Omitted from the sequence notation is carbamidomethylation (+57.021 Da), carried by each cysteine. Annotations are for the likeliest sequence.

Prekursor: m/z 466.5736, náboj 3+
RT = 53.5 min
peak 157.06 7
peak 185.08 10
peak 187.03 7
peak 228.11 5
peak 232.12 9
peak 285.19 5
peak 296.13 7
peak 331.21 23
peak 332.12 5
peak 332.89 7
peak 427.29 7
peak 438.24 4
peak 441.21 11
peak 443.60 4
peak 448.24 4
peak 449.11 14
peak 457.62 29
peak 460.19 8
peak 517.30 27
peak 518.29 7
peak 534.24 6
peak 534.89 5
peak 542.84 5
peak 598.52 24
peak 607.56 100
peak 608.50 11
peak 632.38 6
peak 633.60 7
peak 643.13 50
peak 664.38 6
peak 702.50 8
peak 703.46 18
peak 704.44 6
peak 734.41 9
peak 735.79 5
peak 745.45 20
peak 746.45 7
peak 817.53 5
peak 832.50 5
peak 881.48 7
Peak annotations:
  185.08 b2
  232.12 y2
  296.13 b3-H2O
  331.21 y3
  332.89 y6++
  441.21 b7++
  460.19 y4
  517.30 y5
  518.29 y5 isotope
  542.84 y9++
  598.52 y10-H2O++
  607.56 y10++
  643.13 y11++
  664.38 y6
  734.41 b6
  881.48 b7
Candidates:
- LAEKYEFGEVGR - 0.99
Modified residues: none; Elemental formula: C63H96N16O20; Theoretical neutral mass: 1396.6987 Da; Mass error: +0.2 ppm; Intensity explained: 61%; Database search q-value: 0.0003; From protein: Valine--tRNA ligase (valS, A0A7V9Z428); Residues: 625-636; Residues the ladder does not order: K4-E6, G11-R12

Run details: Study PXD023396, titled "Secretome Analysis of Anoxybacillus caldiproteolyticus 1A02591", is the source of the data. Sample source (organism): Thermaerobacillus caldiproteolyticus. Conditions of this sample: strain: 1A02591; material: culture supernatant (secretome); medium: casein medium (0.3% casein, 0.2% yeast extract, artificial seawater, pH 7.5); time: 12 h growth at 55°C; extract: TCA/acetone precipitated proteins, trypsin digest; genome: JAEILW000000000. Proteins were proteolysed with trypsin. Data were collected with CID fragmentation on LTQ Orbitrap Elite. MS2 resolution: low (0.5 m/z tolerance).